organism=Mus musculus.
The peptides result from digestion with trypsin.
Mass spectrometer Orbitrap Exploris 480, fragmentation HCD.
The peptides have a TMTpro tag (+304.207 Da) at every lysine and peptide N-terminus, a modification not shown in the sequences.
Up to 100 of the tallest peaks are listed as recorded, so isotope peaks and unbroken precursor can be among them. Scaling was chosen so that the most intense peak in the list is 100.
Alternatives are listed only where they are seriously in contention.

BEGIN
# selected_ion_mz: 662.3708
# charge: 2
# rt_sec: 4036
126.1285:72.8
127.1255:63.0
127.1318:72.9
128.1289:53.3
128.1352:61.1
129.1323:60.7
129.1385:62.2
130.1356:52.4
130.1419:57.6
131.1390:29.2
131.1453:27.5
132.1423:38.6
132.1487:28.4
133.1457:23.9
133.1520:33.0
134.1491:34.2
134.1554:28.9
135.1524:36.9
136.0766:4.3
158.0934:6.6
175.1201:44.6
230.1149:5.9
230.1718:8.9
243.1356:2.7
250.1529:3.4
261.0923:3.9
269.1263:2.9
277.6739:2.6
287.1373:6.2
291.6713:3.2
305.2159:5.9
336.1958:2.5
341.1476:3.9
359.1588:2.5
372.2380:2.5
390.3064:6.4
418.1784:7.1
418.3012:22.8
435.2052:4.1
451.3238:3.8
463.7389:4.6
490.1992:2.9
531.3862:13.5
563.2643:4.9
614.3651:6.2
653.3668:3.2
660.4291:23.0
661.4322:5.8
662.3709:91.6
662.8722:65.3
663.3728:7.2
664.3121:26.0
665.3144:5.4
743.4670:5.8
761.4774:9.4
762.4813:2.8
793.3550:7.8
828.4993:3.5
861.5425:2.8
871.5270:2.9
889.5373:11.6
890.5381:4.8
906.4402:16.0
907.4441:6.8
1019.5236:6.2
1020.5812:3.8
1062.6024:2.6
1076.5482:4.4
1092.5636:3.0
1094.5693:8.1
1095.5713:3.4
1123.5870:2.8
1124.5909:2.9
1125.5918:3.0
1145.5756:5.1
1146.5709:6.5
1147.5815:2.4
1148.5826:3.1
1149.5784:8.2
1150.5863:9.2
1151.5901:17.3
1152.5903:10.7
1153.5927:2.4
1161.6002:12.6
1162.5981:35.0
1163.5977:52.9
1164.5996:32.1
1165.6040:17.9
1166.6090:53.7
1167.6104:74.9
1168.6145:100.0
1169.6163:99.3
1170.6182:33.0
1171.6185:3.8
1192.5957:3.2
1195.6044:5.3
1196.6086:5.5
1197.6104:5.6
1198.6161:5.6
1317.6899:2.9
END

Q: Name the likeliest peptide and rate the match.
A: LIETQMER
Chance of being right: 99%
Could also be: -

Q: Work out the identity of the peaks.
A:
126.13  reporter
127.13  reporter
127.13  reporter
128.13  reporter
128.14  reporter
129.13  reporter
129.14  reporter
130.14  reporter
130.14  reporter
131.14  reporter
131.15  reporter
132.14  reporter
132.15  reporter
133.15  reporter
133.15  reporter
134.15  reporter
134.16  reporter
135.15  reporter
158.09  y1-NH3
175.12  y1
287.14  y2-NH3
305.22  tag ion
341.15  int. ETQ-H2O
359.16  int. ETQ
390.31  a1
418.18  y3-NH3
418.30  b1
435.21  y3
490.20  int. ETQM
531.39  b2
563.26  y4
653.37  p-H2O 2+
660.43  b3
661.43  b3 M+1
662.37  p 2+
662.87  p 2+ M+1
663.37  p 2+ M+2
664.31  y5
665.31  y5 M+1
743.47  b4-H2O
761.48  b4
762.48  b4 M+1
793.36  y6
861.54  a5
871.53  b5-H2O
889.54  b5
890.54  b5 M+1
906.44  y7
907.44  y7 M+1
1020.58  b6

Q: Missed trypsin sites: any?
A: No missed sites.